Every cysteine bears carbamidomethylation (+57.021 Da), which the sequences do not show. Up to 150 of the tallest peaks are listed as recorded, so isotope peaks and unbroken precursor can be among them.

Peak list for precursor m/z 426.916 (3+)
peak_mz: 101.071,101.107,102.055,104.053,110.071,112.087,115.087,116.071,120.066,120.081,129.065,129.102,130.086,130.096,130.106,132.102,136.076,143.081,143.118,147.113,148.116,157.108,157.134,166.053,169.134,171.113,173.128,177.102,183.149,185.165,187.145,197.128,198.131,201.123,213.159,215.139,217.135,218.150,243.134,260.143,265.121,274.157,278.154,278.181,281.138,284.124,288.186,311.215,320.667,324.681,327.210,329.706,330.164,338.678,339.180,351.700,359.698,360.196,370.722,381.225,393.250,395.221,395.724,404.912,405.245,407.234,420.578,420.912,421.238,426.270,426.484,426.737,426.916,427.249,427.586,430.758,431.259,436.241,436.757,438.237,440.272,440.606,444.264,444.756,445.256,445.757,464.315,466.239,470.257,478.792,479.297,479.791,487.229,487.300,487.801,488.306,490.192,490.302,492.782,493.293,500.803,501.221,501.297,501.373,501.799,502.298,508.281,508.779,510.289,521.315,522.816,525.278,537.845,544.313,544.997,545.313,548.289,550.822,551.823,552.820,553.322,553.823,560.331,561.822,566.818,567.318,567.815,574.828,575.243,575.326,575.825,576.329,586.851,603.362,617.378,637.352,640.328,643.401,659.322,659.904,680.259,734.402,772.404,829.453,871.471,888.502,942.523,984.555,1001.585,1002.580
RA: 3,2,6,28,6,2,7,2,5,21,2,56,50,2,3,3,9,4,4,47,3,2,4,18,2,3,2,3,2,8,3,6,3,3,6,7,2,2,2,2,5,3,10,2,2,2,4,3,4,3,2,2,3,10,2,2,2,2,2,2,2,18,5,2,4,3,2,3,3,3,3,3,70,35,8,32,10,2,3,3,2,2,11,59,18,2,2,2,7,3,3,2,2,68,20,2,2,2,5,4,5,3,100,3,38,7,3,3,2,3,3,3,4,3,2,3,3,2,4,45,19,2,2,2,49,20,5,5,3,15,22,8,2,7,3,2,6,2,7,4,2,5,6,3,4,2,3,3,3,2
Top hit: RAYRELVLMK
Chance of being right: 99%
Modified residues: none
Elemental formula: C57H99N17O14S
Cleavages seen: 7 of 9
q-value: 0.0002
Neutral mass: 1277.726 Da
Fragment matches: 147.11 [y(1)] | 278.15 [y(2)] | 490.30 [y(4)] | 561.82 [y(9)^2+] | 274.16 [b(4)^2+] | 338.68 [b(5)^2+] | 395.22 [b(6)^2+] | 888.50 [b(7)] | 444.76 [b(7)^2+] | 1001.59 [b(8)] | 501.30 [b(8)^2+] | 566.82 [b(9)^2+] | 129.10 [y(1)-H2O] | 130.09 [y(1)-NH3] | 260.14 [y(2)-H2O] | 552.82 [y(9)-H2O^2+] | 659.32 [b(5)-NH3] | 330.16 [b(5)-NH3^2+] | 772.40 [b(6)-NH3] | 871.47 [b(7)-NH3] | 436.24 [b(7)-NH3^2+] | 984.56 [b(8)-NH3] | 492.78 [b(8)-NH3^2+] | 420.91 [precursor-H2O^3+] | 421.24 [precursor-NH3^3+] | 426.92 [precursor^3+] | 185.17 [internal LV-CO] | 213.16 [internal LV] | 215.14 [internal EL-CO] | 243.13 [internal EL] | 101.11 [imm K] | 102.06 [imm E] | 104.05 [imm M] | 112.09 [imm R-NH3] | 136.08 [imm Y] | 130.11 [y(1)-H2O isotope] | 148.12 [y(1) isotope] | 339.18 [b(5)^2+ isotope] | 395.72 [b(6)^2+ isotope] | 427.25 [precursor^3+ isotope] | 427.59 [precursor^3+ 2nd isotope] | 445.26 [b(7)^2+ isotope] | 445.76 [b(7)^2+ 2nd isotope] | 501.80 [b(8)^2+ isotope] | 502.30 [b(8)^2+ 2nd isotope] | 553.32 [y(9)-H2O^2+ isotope] | 553.82 [y(9)-H2O^2+ 2nd isotope] | 567.32 [b(9)^2+ isotope] | 567.82 [b(9)^2+ 2nd isotope] | 1002.58 [b(8) isotope]

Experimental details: The sample was sourced from Homo sapiens. Peptides were produced with trypsin as the protease. Peptides were fragmented with HCD.